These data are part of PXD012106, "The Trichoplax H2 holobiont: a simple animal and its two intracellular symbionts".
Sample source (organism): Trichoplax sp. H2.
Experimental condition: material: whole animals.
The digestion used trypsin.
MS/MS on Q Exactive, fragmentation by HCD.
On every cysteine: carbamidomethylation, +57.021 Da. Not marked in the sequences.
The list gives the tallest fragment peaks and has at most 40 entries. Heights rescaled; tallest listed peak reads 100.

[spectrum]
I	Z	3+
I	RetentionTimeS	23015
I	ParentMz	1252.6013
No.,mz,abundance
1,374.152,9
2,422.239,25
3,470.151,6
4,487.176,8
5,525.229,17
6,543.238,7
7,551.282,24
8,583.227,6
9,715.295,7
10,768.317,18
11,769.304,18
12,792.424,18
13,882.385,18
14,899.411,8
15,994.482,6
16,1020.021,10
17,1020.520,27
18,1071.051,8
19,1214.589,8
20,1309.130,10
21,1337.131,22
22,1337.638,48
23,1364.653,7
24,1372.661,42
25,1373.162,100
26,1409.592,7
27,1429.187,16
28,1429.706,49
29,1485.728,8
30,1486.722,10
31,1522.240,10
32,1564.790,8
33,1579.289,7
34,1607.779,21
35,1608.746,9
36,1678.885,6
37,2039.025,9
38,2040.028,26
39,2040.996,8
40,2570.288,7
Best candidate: EVANEGDALIAGGMCQTPTYLSGGNKETVQIEFQK (good, 90%)
Modified residues: only the fixed ones
Precursor error: +0.1 ppm
Intensity explained: 65%
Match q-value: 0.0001
Observed mass: 3754.782 Da
Peak identities:
422.24 y3+
551.28 y4+
792.42 y6+
1564.79 y14+
2039.03 y18+
1020.02 y18++
1214.59 y21++
1337.13 y24++
1372.66 y25++
1429.19 y26++
1485.73 y27++
543.24 b5+
715.30 b7+
899.41 b9+
525.23 b5-H2O+
583.23 b6-NH3+
768.32 b8-H2O+
769.30 b8-NH3+
882.39 b9-NH3+
994.48 b10-H2O+
1337.64 y24++ isotope
1373.16 y25++ isotope